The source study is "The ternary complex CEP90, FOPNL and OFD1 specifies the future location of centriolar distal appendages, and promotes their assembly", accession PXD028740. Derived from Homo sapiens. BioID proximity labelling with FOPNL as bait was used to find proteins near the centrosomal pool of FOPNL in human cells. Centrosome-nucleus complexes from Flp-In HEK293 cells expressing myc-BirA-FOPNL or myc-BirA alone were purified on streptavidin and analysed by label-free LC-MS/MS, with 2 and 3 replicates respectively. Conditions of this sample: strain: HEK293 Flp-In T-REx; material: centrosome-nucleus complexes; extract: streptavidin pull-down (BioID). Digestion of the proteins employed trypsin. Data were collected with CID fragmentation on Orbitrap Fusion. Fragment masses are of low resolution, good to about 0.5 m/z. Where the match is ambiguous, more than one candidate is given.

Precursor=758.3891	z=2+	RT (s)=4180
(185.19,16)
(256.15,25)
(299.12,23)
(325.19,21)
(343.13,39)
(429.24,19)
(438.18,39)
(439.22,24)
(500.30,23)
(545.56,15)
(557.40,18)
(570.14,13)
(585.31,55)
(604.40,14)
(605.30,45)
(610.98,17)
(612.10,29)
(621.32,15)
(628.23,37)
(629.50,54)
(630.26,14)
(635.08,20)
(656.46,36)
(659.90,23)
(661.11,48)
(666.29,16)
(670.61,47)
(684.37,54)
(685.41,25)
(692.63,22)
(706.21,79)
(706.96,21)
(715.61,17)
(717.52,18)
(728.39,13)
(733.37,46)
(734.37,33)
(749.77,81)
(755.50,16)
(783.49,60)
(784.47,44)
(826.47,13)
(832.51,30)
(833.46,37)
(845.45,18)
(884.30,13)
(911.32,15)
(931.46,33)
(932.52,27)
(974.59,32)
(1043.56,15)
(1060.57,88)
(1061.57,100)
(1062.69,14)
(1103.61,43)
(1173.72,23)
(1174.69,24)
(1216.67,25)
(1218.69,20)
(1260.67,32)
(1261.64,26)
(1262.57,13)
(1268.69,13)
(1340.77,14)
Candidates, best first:
* SPASIEVVKPMEAAS [0.99]
Elemental formula: C65H110N16O23S; Mass error: -0.9 ppm; Matched intensity: 45%; Bond coverage: 10 of 14; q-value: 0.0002; Organism: Homo sapiens; Precursor neutral mass: 1514.764 Da; Order not shown by the fragments: S1-P2, P10-E12, A14-S15
Interpreted peaks: 185.19 b2; 256.15 b3; 325.19 b4-18; 343.13 b4; 438.18 b5-18; 557.40 a6; 585.31 b6; 605.30 y6; 635.08 b12^2+; 666.29 b7-18 or y13^2+; 670.61 b13^2+; 684.37 b7; 685.41 b7 isotope; 733.37 y7; 749.77 p-18^2+; 783.49 b8; 832.51 y8; 931.46 y9; 1043.56 y10-17; 1060.57 y10; 1173.72 y11; 1260.67 y12; 1261.64 y12 isotope; 1268.69 b12